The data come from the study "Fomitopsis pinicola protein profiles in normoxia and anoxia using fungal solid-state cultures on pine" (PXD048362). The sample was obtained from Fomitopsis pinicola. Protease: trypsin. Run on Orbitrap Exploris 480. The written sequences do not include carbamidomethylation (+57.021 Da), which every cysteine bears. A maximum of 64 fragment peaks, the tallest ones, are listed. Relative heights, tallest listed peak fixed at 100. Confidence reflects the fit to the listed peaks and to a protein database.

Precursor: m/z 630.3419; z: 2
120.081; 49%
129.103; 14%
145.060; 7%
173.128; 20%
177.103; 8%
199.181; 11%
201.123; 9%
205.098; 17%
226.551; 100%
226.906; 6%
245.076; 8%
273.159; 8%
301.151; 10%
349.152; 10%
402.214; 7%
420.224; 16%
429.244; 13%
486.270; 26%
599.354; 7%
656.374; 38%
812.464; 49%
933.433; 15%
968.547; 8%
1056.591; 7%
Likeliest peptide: FGSGVGVGLGPGQK, very high
Theoretical neutral mass: 1258.6670 Da
Matched intensity: 55%
Bond coverage: 8 of 13
Measured neutral mass: 1258.669 Da
Order not shown by the fragments: F1-G2, G6-V7, P11-K14
Assignments:
  120.081 imm F
  129.103 y1-H2O+
  145.060 int GS
  177.103 a2+
  205.098 b2+
  301.151 int GSGV
  349.152 b4+
  429.244 y4+
  486.270 y5+
  599.354 y6+
  656.374 y7+
  812.464 y9+
  968.547 y11+